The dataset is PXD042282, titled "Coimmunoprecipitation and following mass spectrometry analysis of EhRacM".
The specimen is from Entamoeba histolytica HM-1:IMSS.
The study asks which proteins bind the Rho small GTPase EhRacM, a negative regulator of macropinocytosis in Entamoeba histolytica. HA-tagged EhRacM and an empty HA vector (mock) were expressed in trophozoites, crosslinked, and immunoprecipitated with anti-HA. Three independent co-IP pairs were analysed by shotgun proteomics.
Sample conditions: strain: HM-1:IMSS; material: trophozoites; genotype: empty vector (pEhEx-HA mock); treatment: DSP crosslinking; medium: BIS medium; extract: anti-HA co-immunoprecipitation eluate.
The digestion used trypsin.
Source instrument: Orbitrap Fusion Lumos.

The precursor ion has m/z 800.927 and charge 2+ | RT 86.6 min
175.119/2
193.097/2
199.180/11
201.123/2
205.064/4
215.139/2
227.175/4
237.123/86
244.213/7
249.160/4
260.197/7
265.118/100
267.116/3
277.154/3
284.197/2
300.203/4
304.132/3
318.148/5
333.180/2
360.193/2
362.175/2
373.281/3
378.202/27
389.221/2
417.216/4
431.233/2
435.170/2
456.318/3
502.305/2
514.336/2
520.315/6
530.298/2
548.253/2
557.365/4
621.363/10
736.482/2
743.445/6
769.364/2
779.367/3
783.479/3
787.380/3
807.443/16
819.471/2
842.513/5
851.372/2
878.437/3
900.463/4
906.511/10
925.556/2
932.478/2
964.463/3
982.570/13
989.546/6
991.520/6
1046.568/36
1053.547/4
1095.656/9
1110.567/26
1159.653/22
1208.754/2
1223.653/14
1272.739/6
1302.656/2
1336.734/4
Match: TYILGM(+15.99)VWTM(+15.99)ILK
Match confidence: confident
Alternative assignments: none
Mods: oxidation on M6 and oxidation on M10
Molecular formula: C75H121N15O19S2
Calculated monoisotopic mass: 1599.8405 Da
Share of listed intensity explained: 83%
Backbone bonds with an ion: 10 of 12
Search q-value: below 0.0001
Assignments: 199.180 is int. IL-CO | 205.064 is int. GM(+15.99) | 227.175 is int. IL | 237.123 is a2+ | 249.160 is int. YI-CO | 260.197 is y2+ | 265.118 is b2+ | 277.154 is int. YI | 284.197 is int. ILG | 304.132 is int. GM(+15.99)V | 318.148 is int. LGM(+15.99) | 360.193 is b3-H2O+ | 362.175 is int. TM(+15.99)I | 373.281 is y3+ | 378.202 is b3+ | 417.216 is int. LGM(+15.99)V | 431.233 is int. ILGM(+15.99) | 435.170 is int. WTM(+15.99) | 456.318 is y4-CH4SO+ | 502.305 is y4-H2O+ | 520.315 is y4+ | 530.298 is b5-H2O+ | 548.253 is int. WTM(+15.99)I | 557.365 is y5-CH4SO+ | 621.363 is y5+ | 743.445 is y6-CH4SO+ | 807.443 is y6+ | 842.513 is y7-CH4SO+ | 906.511 is y7+ | 989.546 is y8-CH4SO+ | 1046.568 is y9-CH4SO+ | 1053.547 is y8+ | 1110.567 is y9+ | 1159.653 is y10-CH4SO+ | 1223.653 is y10+ | 1272.739 is y11-CH4SO+ | 1336.734 is y11+